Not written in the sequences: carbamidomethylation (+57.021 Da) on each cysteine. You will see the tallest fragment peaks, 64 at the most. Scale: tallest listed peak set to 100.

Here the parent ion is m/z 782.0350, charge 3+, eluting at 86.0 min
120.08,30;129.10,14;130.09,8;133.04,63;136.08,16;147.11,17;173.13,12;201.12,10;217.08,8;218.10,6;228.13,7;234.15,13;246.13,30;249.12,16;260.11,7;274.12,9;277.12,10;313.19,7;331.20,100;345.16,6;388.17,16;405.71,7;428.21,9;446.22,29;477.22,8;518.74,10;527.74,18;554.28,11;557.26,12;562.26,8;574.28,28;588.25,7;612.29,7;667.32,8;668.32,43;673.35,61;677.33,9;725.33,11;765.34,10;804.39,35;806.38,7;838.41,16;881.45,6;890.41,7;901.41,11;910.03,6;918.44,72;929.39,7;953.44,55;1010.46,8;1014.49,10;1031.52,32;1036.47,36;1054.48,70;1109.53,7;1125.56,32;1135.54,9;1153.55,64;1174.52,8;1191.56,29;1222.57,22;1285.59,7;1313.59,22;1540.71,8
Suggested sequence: FEERYLDTVCLNMVQDPSK
Confidence in the match: 99%
Close rivals: none close
Modifications: only the fixed ones | Formula: C101H158N26O34S2 | Calculated mass: 2343.0875 Da | Matched intensity: 86% | Source protein: Isocitrate dehydrogenase [NAD] subunit, mitochondrial (LOC113493780, A0A7E5VHB9) | Position in protein: 254-272 | Measured neutral mass: 2343.083 Da | Order not shown by the fragments: F1-E2, E3-R4
Fragment annotation: imm. F 120.08 | y1-H2O 129.10 | y1-NH3 130.09 | imm. C(cam) 133.04 | imm. Y 136.08 | y1 147.11 | internal TV-CO 173.13 | internal TV 201.12 | internal DT 217.08 | internal LN 228.13 | y2 234.15 | internal CL-CO 246.13 | a2 249.12 | internal VC 260.11 | internal CL 274.12 | b2 277.12 | y3-H2O 313.19 | y3 331.20 | internal NMV 345.16 | internal CLN 388.17 | y4-H2O 428.21 | y4 446.22 | b7++ 477.22 | b8-H2O++ 518.74 | b8++ 527.74 | y5-NH3 557.26 | b4 562.26 | y5 574.28 | y6 673.35 | b5 725.33 | y7 804.39 | b6 838.41 | y8-NH3 901.41 | y8 918.44 | b7 953.44 | y9-NH3 1014.49 | y9 1031.52 | b8-H2O 1036.47 | b8 1054.48 | a9 1125.56 | b9-H2O 1135.54 | b9 1153.55 | y10-NH3 1174.52 | y10 1191.56 | a10 1285.59 | b10 1313.59 | b12 1540.71

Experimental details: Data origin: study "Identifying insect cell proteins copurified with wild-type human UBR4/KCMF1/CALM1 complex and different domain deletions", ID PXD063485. Species sampled: Trichoplusia ni. Sample details: strain: High Five cells; material: purified recombinant human UBR4/KCMF1/CALM1 complex with copurified insect proteins; extract: HisTrap affinity and size-exclusion purification. The digestion used trypsin. MS/MS on Orbitrap Exploris 480, fragmentation by HCD.